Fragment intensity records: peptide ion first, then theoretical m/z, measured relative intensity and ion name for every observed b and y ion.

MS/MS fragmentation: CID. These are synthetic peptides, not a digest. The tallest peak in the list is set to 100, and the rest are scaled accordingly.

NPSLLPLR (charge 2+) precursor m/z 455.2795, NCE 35
175.119 7 y1
212.103 22 b2
249.674 1 y4(2+)
288.203 2 y2
299.135 6 b3
306.216 1 y5(2+)
349.732 8 y6(2+)
385.256 100 y3
398.258 85 y7(2+)
412.219 17 b4
498.340 93 y4
525.303 26 b5
611.424 50 y5
698.456 37 y6
735.440 3 b7
795.509 3 y7

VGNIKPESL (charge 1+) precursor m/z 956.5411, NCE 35
271.140 15 b3
384.224 100 b4
445.229 17 y4
512.319 33 b5
573.324 45 y5
609.372 7 b6
686.408 11 y6
738.414 43 b7
800.451 10 y7
825.446 51 b8
857.473 2 y8

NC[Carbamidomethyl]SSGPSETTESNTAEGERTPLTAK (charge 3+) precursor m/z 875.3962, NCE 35
275.081 7 b2
362.113 2 b3
393.745 1 y7(2+)
486.777 1 y9(2+)
506.166 1 b5
529.334 2 y5
551.299 1 y10(2+)
637.341 2 y12(2+)
694.362 2 y13(2+)
737.878 8 y14(2+)
786.483 3 y7
802.400 5 y15(2+)
819.294 3 b8
852.924 10 y16(2+)
903.447 25 y17(2+)
967.969 8 y18(2+)
972.547 2 y9
1060.011 52 y20(2+)
1088.522 59 y21(2+)
1132.038 61 y22(2+)
1175.554 100 y23(2+)

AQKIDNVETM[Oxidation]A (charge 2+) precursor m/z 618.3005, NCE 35
200.103 9 b2
237.090 15 y2
328.198 11 b3
338.138 41 y3
385.214 5 b7(2+)
441.282 28 b4
449.735 8 b8(2+)
467.181 40 y4
500.259 26 b9(2+)
518.753 13 y9(2+)
556.309 66 b5
566.249 37 y5
573.777 38 b10(2+)
582.782 21 y10(2+)
670.352 36 b6
680.292 23 y6
769.420 100 b7
795.319 18 y7
898.463 49 b8
908.403 21 y8
999.511 26 b9
1036.498 36 y9